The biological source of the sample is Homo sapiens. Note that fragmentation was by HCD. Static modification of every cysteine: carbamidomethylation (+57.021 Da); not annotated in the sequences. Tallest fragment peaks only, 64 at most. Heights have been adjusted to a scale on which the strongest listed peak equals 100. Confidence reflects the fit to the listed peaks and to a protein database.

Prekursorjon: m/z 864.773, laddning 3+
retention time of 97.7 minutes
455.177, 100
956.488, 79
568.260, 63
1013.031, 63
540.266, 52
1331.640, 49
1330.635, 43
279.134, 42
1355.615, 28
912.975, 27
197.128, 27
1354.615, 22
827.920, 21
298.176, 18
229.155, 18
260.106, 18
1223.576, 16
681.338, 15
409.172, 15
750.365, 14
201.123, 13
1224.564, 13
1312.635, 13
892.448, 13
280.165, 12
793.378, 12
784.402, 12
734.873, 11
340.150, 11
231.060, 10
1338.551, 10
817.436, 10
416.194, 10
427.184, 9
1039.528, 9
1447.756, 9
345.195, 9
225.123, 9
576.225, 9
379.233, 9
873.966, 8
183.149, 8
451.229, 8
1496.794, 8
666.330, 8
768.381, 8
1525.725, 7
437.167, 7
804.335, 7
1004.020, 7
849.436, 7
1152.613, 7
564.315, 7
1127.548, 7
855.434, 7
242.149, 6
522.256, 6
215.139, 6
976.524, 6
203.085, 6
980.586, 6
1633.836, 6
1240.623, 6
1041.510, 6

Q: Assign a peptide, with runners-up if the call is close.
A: (pyro)-QIDDILSVASVRPAVLQVECHPY [99%]

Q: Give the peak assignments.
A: 197.128 is a2+; 201.123 is int(LS); 225.123 is b2+; 231.060 is int(DD); 242.149 is int(LQ); 279.134 is y2+; 340.150 is b3+; 416.194 is y3+; 427.184 is a4+; 437.167 is b4-H2O+; 455.177 is b4+; 540.266 is a5+; 568.260 is b5+; 576.225 is y4+; 681.338 is b6+; 734.873 is y12++; 750.365 is b7-H2O+; 768.381 is b7+; 784.402 is y13++; 804.335 is y6+; 827.920 is y14++; 849.436 is b8-H2O+; 912.975 is y16++; 956.488 is y17++; 1004.020 is y18-H2O++; 1013.031 is y18++; 1312.635 is y11+

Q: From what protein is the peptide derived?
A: Aldo-keto reductase family 1 member A1 (AKR1A1, P14550), residues 168 to 190.

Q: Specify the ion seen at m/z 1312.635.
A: m/z 1312.635: y11+, the last 11 residues (PAVLQVECHPY), charge 1+.

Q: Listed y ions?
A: y2, y3, y4, y6, y11, y12, y13, y14, y16, y17 and y18.

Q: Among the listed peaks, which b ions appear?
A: b2, b3, b4, b5, b6 and b7.